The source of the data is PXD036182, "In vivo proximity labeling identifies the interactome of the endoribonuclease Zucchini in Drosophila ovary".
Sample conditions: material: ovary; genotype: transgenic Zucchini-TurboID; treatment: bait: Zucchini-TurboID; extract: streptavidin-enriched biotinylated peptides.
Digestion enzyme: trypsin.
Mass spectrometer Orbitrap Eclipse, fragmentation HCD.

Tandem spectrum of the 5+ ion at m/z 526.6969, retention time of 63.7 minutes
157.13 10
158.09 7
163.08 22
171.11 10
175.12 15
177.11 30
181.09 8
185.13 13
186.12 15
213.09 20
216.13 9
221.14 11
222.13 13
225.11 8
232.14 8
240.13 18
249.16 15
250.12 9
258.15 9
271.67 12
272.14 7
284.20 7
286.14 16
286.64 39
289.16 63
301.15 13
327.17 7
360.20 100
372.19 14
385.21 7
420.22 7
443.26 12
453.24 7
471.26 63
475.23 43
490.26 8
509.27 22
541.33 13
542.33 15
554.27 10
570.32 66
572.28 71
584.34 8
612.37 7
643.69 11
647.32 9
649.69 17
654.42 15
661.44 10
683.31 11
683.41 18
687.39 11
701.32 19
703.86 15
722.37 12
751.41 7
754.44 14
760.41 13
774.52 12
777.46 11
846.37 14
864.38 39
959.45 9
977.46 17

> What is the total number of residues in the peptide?
A total of 25 residues.

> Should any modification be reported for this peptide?
No, none to report.

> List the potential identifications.
GKDAVVLAVEKIITSKLYEPDAGGR, probability 99%

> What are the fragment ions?
175.12 y1 | 232.14 y2 | 289.16 y3 | 360.20 y4 | 475.23 y5 | 572.28 y6 | 286.64 y6²⁺ | 701.32 y7 | 864.38 y8 | 977.46 y9 | 647.32 y12²⁺ | 703.86 y13²⁺ | 760.41 y14²⁺ | 649.69 y18³⁺ | 687.39 y19³⁺ | 186.12 b2 | 301.15 b3 | 372.19 b4 | 471.26 b5 | 570.32 b6 | 683.41 b7 | 754.44 b8 | 612.37 b12²⁺ | 158.09 y1-NH3 | 272.14 y3-NH3 | 554.27 y6-H2O | 683.31 y7-H2O | 846.37 y8-H2O | 959.45 y9-H2O | 751.41 y14-H2O²⁺ | 453.24 b5-H2O | 443.26 a5 | 157.13 internal-LA-CO | 171.11 internal-AV | 185.13 internal-LA | 213.09 internal-PD | 216.13 internal-SK | 240.13 internal-EK-H2O | 258.15 internal-EK | 284.20 internal-VLA | 286.14 internal-DAV | 385.21 internal-DAVV

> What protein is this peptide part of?
Proteasome subunit alpha type-3 (Prosalpha7, Q9V5C6), residues 42 to 66.

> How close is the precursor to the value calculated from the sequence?
Error in ppm: -0.2 (calculated m/z 526.6970).